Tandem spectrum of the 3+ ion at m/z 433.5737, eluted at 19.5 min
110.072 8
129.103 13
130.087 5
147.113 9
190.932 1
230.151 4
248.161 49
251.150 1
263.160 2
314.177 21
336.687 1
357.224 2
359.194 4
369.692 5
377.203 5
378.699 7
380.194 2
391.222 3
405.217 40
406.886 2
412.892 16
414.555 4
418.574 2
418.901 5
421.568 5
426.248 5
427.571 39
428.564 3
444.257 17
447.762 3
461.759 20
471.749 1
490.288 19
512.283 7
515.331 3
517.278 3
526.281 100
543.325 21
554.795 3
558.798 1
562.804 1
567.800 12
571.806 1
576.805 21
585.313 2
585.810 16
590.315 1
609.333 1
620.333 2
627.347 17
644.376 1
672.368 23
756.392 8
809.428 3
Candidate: RSLSVEHLETK
Reliability: firm, 99%
Modifications: none
Calculated mass: 1297.6990 Da
Explained intensity: 87%
Backbone bonds with an ion: 9 of 10
Order not shown by the fragments: S2-L3
Labelled peaks: 147.113 = y1 +K | 248.161 = y2 +T | 377.203 = y3 +E | 490.288 = y4 +L | 627.347 = y5 +H | 314.177 = y5²⁺ | 756.392 = y6 +E | 378.699 = y6²⁺ | 471.749 = y8²⁺ +SV | 571.806 = y10²⁺ +SL | 357.224 = b3 +RSL | 444.257 = b4 +S | 543.325 = b5 +V | 672.368 = b6 +E | 336.687 = b6²⁺ | 809.428 = b7 +H | 405.217 = b7²⁺ | 461.759 = b8²⁺ +L | 526.281 = b9²⁺ +E | 576.805 = b10²⁺ +T | 129.103 = y1-H2O | 130.087 = y1-NH3 | 230.151 = y2-H2O | 359.194 = y3-H2O | 609.333 = y5-H2O | 369.692 = y6-H2O²⁺ | 562.804 = y10-H2O²⁺ | 426.248 = b4-H2O | 263.160 = b5-H2O²⁺ | 517.278 = b9-H2O²⁺ | 567.800 = b10-H2O²⁺ | 515.331 = a5 | 644.376 = a6 | 427.571 = p-H2O³⁺ | 251.150 = int(HL) | 380.194 = int(EHL) | 110.072 = imm(H)

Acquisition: Sample conditions: run type: standard. Fragmentation was carried out by HCD. Material: synthetic peptides.